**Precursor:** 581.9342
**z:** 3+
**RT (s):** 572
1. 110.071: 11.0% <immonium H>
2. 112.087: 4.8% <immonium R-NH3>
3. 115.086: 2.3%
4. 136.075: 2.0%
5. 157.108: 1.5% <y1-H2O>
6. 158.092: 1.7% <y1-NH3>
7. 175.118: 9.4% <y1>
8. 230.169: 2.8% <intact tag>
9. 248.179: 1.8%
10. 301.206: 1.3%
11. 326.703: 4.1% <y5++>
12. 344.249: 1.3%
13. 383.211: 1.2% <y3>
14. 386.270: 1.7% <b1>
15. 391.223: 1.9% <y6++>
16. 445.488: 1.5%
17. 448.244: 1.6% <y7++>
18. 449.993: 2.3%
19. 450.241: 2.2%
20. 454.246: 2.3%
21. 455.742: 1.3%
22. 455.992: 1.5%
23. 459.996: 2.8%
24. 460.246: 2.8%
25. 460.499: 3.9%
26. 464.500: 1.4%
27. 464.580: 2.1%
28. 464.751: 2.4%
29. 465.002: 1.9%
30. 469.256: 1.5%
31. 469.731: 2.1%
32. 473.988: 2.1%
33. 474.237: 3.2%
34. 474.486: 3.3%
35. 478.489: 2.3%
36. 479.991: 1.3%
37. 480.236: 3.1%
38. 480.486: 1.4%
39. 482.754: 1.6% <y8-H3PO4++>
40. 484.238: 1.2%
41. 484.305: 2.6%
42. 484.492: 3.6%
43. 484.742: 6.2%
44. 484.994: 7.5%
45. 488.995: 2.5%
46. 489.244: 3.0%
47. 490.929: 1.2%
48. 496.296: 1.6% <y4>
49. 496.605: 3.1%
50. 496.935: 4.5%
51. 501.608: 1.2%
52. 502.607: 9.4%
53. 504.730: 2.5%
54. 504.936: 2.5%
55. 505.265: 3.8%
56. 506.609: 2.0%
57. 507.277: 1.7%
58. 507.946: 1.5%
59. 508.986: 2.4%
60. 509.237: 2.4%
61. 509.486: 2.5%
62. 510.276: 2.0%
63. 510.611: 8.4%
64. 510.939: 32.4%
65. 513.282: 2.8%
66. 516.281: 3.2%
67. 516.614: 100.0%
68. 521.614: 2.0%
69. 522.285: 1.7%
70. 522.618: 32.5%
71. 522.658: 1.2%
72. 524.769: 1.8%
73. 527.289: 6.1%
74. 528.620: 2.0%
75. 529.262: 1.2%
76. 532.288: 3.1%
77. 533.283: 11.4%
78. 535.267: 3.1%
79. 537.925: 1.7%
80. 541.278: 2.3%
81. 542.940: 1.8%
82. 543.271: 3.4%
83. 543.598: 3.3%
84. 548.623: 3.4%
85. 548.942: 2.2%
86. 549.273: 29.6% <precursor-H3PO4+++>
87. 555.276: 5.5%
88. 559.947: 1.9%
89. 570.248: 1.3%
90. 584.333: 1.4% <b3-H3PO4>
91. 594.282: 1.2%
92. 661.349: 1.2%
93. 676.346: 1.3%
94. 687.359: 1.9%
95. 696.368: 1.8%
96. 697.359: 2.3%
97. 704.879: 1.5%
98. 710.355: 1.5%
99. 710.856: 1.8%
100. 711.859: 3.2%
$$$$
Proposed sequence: [TMT6plex]-RES[Phospho]S[Phospho]NERIHAR
Reliability: strong
Modified residues: a TMT 6/10/11-plex tag on the N-terminus, phosphorylation on S3 and phosphorylation on S4; Chemical formula: C61[13C]4H113N24[15N]O27P2; Calculated monoisotopic mass: 1742.7818 Da; Precursor error: -0.6 ppm; Matched intensity: 16%; Bonds covered: 7 of 10; From protein: Pre-mRNA-splicing factor 38B (prpf38b, Q6P7Y3); Precursor neutral mass: 1742.781 Da; Residues the ladder does not order: E2-S4, H9-A10

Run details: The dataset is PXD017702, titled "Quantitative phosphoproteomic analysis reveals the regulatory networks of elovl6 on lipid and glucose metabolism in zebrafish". This one is from Danio rerio. The protein sample was treated with trypsin for digestion. Acquisition details: instrument Q Exactive Plus, fragmentation HCD.